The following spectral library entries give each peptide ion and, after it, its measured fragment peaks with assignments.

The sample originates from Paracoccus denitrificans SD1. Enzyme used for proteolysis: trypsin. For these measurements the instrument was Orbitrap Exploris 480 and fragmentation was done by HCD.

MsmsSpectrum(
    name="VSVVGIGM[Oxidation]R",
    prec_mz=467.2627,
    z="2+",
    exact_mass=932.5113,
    peaks=[(69.372, 2), (70.066, 8), (72.081, 100, "imm. V"), (74.061, 2), (84.045, 4), (84.081, 5), (86.097, 30, "imm. L/I"), (87.056, 1), (88.040, 2), (101.071, 4), (102.055, 4), (104.053, 2, "imm. M"), (110.072, 5), (112.087, 1, "imm. R-NH3"), (120.081, 5), (129.102, 5), (136.076, 10), (143.118, 2, "internal GI-CO"), (145.097, 2), (147.113, 3), (155.081, 1), (159.113, 17, "a2"), (169.097, 4, "b2-H2O"), (171.113, 1, "internal GI"), (171.149, 12, "internal VV-CO"), (173.091, 3), (175.119, 8, "y1"), (187.108, 23, "b2"), (191.118, 2), (199.144, 5, "internal VV"), (201.087, 2), (211.144, 1), (223.144, 2), (235.144, 2), (241.155, 2), (249.159, 2), (268.165, 30, "b3-H2O"), (286.176, 11, "b3"), (315.177, 4, "y3-CH4SO"), (324.678, 2, "y6++"), (325.186, 2), (343.198, 1, "internal SVVG"), (357.250, 2), (379.176, 8, "y3"), (410.712, 1), (418.205, 3), (428.263, 3, "y4-CH4SO"), (439.211, 2), (458.251, 2), (485.283, 24, "y5-CH4SO"), (492.259, 4, "y4"), (529.298, 2), (549.281, 33, "y5"), (584.351, 20, "y6-CH4SO"), (589.279, 1), (648.348, 21, "y6"), (683.419, 9, "y7-CH4SO"), (747.416, 8, "y7"), (770.453, 8, "y8-CH4SO"), (820.396, 2), (834.450, 7, "y8")]
)
Reliability: near certain, 99%

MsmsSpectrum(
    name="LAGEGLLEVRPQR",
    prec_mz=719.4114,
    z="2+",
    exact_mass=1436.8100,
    peaks=[(101.071, 23, "imm. Q"), (110.072, 11), (112.087, 7, "imm. R-NH3"), (120.081, 8), (126.055, 7), (127.087, 8), (129.102, 20), (130.087, 4), (136.076, 20), (147.113, 16), (155.082, 4), (157.133, 10, "a2"), (159.076, 4), (167.020, 9), (170.093, 4), (171.076, 17), (175.119, 39, "y1"), (185.129, 9, "b2"), (185.165, 3), (187.108, 12), (188.102, 14), (198.087, 11), (199.072, 11), (204.134, 23), (216.098, 21), (242.149, 10, "b3"), (254.150, 3), (260.197, 4), (285.119, 10), (286.103, 4), (292.129, 3), (303.129, 9), (311.136, 8), (317.146, 10), (319.161, 24), (328.203, 8), (329.146, 13), (338.144, 4), (339.130, 12), (356.157, 11), (357.140, 47), (374.168, 7), (400.228, 20, "y3"), (410.167, 4), (421.136, 4), (427.193, 16), (428.176, 60), (438.245, 4), (445.204, 9), (447.221, 19), (449.131, 4), (492.257, 11), (506.156, 16), (513.291, 4), (534.319, 28, "y9++"), (539.303, 8, "y4-NH3"), (540.279, 15), (541.273, 12), (542.270, 4), (575.173, 9), (592.276, 4), (606.273, 9), (610.282, 35), (620.198, 20), (627.356, 9, "y11++"), (638.375, 4, "y5-NH3"), (639.346, 8), (655.404, 14, "y5"), (662.870, 12, "y12++"), (696.369, 4), (697.359, 4), (697.820, 9), (700.858, 3), (701.363, 8), (701.881, 9), (702.394, 4), (709.867, 52), (710.903, 22, "precursor-NH3++"), (723.365, 9), (767.417, 12, "y6-NH3"), (780.388, 100), (809.453, 4), (832.444, 9), (879.455, 56), (880.470, 30), (897.534, 4, "y7"), (919.436, 8), (947.405, 11), (963.471, 4), (992.540, 41), (1038.586, 9, "b10"), (1050.595, 7, "y9-NH3"), (1063.581, 26), (1134.606, 8), (1135.609, 11), (1221.645, 16), (1223.632, 8), (1263.698, 10, "b12"), (1281.700, 4), (1308.670, 8)]
)
Reliability: near certain, 99%

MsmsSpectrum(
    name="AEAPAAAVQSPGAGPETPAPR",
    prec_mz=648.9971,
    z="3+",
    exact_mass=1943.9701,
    peaks=[(141.102, 6, "internal AP-CO"), (155.081, 28, "internal PG"), (157.097, 4, "internal SP-CO"), (169.097, 17, "internal AP"), (171.113, 4, "internal AV"), (173.092, 38, "a2"), (175.119, 6, "y1"), (185.093, 4, "internal SP"), (186.124, 4), (198.086, 5, "internal QS-H2O"), (199.108, 5, "internal TP"), (201.087, 84, "b2"), (211.108, 4), (214.119, 4, "internal AAA"), (216.098, 8, "internal QS"), (220.634, 7, "y4++"), (226.118, 17, "internal PGA"), (227.102, 12, "internal PE"), (228.134, 11, "internal VQ"), (240.134, 36, "internal APA"), (242.113, 10, "internal SPG"), (255.144, 10, "y2-NH3"), (272.124, 27, "b3"), (272.170, 13, "y2"), (283.141, 15, "internal PGAG"), (283.177, 9), (284.121, 7), (298.138, 5, "internal EAP"), (299.172, 5, "internal AVQ"), (301.151, 5), (311.171, 53, "internal APAA"), (313.147, 5), (315.165, 6, "internal VQS"), (328.152, 8, "internal PET"), (341.182, 9, "a4"), (343.163, 5), (343.210, 4, "y3"), (351.168, 5, "b4-H2O"), (352.163, 5), (369.177, 6, "b4"), (370.171, 7, "internal QSPG"), (375.202, 11, "y7-H2O++"), (382.206, 15), (382.249, 5), (384.205, 36, "y7++"), (385.174, 4, "internal GPET"), (386.206, 4, "internal AVQS"), (394.211, 4), (403.712, 10, "y8-H2O++"), (410.240, 25, "internal PAAAV"), (412.714, 7, "y8++"), (422.204, 9, "b5-H2O"), (427.268, 3), (440.213, 8, "b5"), (440.263, 71, "y4"), (465.248, 4), (466.235, 4), (481.280, 10), (483.259, 4, "a6"), (493.236, 6, "b6-H2O"), (497.282, 5), (509.236, 6, "internal PGAGPE"), (511.250, 29, "b6"), (516.266, 10, "y11-H2O++"), (525.272, 100, "y11++"), (538.298, 15, "internal PAAAVQ"), (541.309, 44, "y5"), (554.297, 4, "a7"), (559.785, 5, "y12-H2O++"), (568.788, 19, "y12++"), (582.288, 40, "b7"), (607.320, 6), (609.330, 9), (623.811, 8, "y13-H2O++"), (625.331, 13), (652.341, 6, "y6-H2O"), (653.354, 3), (670.353, 16, "y6"), (678.362, 4), (681.355, 21, "b8"), (696.364, 7), (767.404, 74, "y7"), (769.421, 6), (779.406, 6), (806.413, 4, "y8-H2O"), (809.413, 8, "b9"), (824.424, 88, "y8"), (837.438, 4, "y18++"), (850.441, 6), (895.462, 20, "y9"), (907.471, 5), (952.484, 41, "y10"), (1031.540, 4), (1032.536, 4), (1049.537, 93, "y11"), (1118.571, 4), (1136.569, 39, "y12"), (1247.607, 6, "y13-NH3"), (1264.628, 11, "y13"), (1363.720, 5)]
)
Reliability: near certain, 99%

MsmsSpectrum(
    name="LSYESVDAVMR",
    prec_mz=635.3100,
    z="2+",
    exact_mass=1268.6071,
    peaks=[(97.363, 3), (101.071, 5), (102.055, 5, "imm. E"), (104.053, 2, "imm. M"), (110.072, 13), (113.071, 5), (115.087, 2), (120.081, 8), (127.087, 2), (129.103, 16), (130.066, 2), (130.086, 5), (136.076, 100, "imm. Y"), (141.102, 3), (143.118, 5, "internal AV-CO"), (147.113, 8), (155.081, 2), (155.118, 5), (157.097, 2), (157.134, 5), (158.092, 2, "y1-NH3"), (159.076, 2), (159.092, 2), (169.098, 2, "internal SV-H2O"), (171.113, 2, "internal AV"), (173.129, 21, "a2"), (175.105, 2), (175.119, 26, "y1"), (183.112, 3, "b2-H2O"), (185.128, 6), (185.164, 2), (186.087, 2), (187.108, 2, "internal SV"), (193.097, 5), (199.179, 4), (201.123, 22, "b2"), (203.085, 9), (213.159, 2), (215.084, 2), (215.138, 4), (217.136, 2), (221.093, 2), (223.108, 15, "internal SY-CO"), (226.119, 2), (243.135, 2), (249.123, 2), (251.102, 7, "internal SY"), (258.145, 2), (265.118, 21, "internal YE-CO"), (272.124, 7), (272.171, 5), (279.083, 6), (286.140, 2, "internal VDA"), (289.131, 2, "y2-NH3"), (293.113, 20, "internal YE"), (306.158, 7, "y2"), (344.128, 3), (346.175, 13, "b3-H2O"), (362.134, 2, "internal SYE-H2O"), (371.237, 3), (380.148, 8, "internal SYE"), (402.243, 2), (405.225, 4, "y3"), (407.196, 2), (424.224, 2), (476.264, 23, "y4"), (493.231, 2, "b4"), (507.578, 2), (519.289, 5), (526.250, 5, "y9-H2O++"), (535.247, 2, "y9++"), (551.283, 2), (559.322, 2), (560.317, 2), (577.329, 4), (591.292, 31, "y5"), (608.355, 2), (647.347, 2), (656.378, 2), (672.393, 2), (690.359, 19, "y6"), (721.437, 6), (750.389, 16), (759.367, 5), (777.391, 79, "y7"), (817.440, 2), (834.515, 2), (860.477, 5), (861.487, 8), (888.417, 9, "y8-H2O"), (906.435, 41, "y8"), (989.521, 2), (990.530, 8), (991.521, 2), (1056.601, 4), (1057.595, 5), (1069.497, 29, "y9"), (1138.523, 4, "y10-H2O"), (1156.527, 26, "y10"), (1167.501, 2)]
)
Reliability: near certain, 99%

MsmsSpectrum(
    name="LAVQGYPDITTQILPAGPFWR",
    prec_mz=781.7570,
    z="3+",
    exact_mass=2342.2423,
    peaks=[(167.081, 2), (169.097, 2, "internal PA"), (175.090, 4), (175.119, 5, "y1"), (185.128, 8, "b2"), (197.128, 2), (201.087, 1), (203.085, 5), (213.087, 4, "internal PD"), (214.155, 2, "internal QI-CO"), (217.134, 2), (226.119, 2, "internal PAG"), (228.135, 4, "internal VQ"), (230.113, 8, "internal TQ"), (242.150, 4, "internal QI"), (284.197, 3, "b3"), (313.151, 2, "internal TTQ-H2O"), (326.171, 3, "internal PDI"), (329.193, 4), (331.162, 3, "internal TTQ"), (343.196, 2, "internal TQI"), (349.150, 2, "internal QGY"), (357.177, 2), (360.155, 2), (409.208, 3), (412.254, 3, "b4"), (415.719, 14, "y7++"), (427.217, 2, "internal PDIT"), (444.243, 2, "internal ITTQ"), (445.208, 2), (450.723, 2), (457.207, 5), (465.259, 2), (472.263, 3, "y8++"), (479.246, 2), (504.281, 3), (516.248, 2), (519.257, 3), (520.773, 2), (529.779, 2), (533.270, 3), (545.292, 2), (550.779, 9), (562.293, 6), (571.301, 5), (587.321, 2), (604.341, 3), (605.321, 4, "y4"), (615.315, 2, "b6-NH3"), (620.297, 1), (632.341, 13, "b6"), (638.317, 3), (644.352, 15), (656.323, 8, "internal PDITTQ"), (657.317, 3), (662.342, 10, "y5"), (674.337, 2), (731.350, 2), (733.378, 8, "y6"), (759.382, 2), (769.410, 3), (770.401, 3), (773.384, 2), (795.356, 2), (800.405, 2), (812.412, 2), (813.408, 4, "y7-NH3"), (830.430, 100, "y7"), (835.923, 2), (844.427, 6, "b8"), (846.404, 2), (858.408, 2), (900.446, 5), (906.442, 2), (908.443, 3), (917.983, 3), (943.515, 23, "y8"), (949.987, 4), (957.482, 12), (982.008, 2), (989.498, 2), (1003.499, 3), (1004.482, 2), (1014.010, 3), (1038.554, 2), (1040.534, 3, "b10-H2O"), (1041.524, 2, "b10-NH3"), (1056.604, 10, "y9"), (1058.567, 5), (1059.536, 1), (1070.546, 3), (1100.549, 6), (1141.589, 2, "b11-H2O"), (1184.650, 4, "y10"), (1269.645, 2, "b12-H2O"), (1270.637, 2, "b12-NH3"), (1285.703, 2, "y11"), (1286.707, 2, "y11 isotope"), (1287.656, 5, "b12"), (1400.743, 2, "b13")]
)
Reliability: near certain, 99%